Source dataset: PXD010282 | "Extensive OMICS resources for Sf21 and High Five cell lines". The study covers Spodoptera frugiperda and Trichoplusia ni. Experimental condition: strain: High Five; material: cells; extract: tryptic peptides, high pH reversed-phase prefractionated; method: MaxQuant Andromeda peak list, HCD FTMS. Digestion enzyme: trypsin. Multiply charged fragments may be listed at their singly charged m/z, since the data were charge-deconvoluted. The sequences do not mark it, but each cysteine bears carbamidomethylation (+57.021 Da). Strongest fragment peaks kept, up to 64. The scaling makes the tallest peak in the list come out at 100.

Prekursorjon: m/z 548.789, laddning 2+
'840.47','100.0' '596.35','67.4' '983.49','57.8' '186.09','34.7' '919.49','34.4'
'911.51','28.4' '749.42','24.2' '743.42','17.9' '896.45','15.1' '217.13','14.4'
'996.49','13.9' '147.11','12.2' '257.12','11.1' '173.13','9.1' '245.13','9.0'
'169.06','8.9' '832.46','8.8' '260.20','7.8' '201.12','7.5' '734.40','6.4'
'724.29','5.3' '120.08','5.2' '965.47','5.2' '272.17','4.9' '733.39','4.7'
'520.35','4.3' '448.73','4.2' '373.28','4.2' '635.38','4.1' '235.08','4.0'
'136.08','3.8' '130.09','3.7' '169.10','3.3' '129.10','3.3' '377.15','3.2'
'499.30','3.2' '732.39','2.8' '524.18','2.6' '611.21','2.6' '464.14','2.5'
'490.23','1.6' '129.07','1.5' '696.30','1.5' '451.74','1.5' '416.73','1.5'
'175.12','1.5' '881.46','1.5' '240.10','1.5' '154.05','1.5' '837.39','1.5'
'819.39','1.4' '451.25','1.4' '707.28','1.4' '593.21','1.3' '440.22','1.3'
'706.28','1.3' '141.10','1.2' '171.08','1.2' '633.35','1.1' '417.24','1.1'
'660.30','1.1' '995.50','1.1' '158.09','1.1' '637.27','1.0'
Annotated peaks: y1 = 147.11, y2 = 260.20, y3 = 373.28, y4 = 520.35, y5 = 635.38, y6 = 749.42, y7 = 896.45, y7++ = 448.73, y8 = 983.49, b2 = 201.12, b6 = 724.29, b7 = 837.39, y1-H2O = 129.10, y1-NH3 = 130.09, y6-NH3 = 732.39, y7-CH4SO = 832.46, y7-CH4SO++ = 416.73, y7-NH3++ = 440.22, y8-CH4SO = 919.49, y8-H2O = 965.47, b6-CH4SO = 660.30, b6-H2O = 706.28, b6-NH3 = 707.28, a2 = 173.13, a6 = 696.30, NDF internal = 377.15, SM[+15.9949]ND internal = 464.14, NDFI internal = 490.23, M[+15.9949]NDF internal = 524.18, imm(F) = 120.08
Shortlist:
1. ISM[+15.9949]NDFIIK (prob. 0.99)
PTMs: oxidation on M3 | Calculated monoisotopic mass: 1095.5634 Da | Backbone bonds with an ion: 8 of 8 | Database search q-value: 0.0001 | Protein's organism: Trichoplusia ni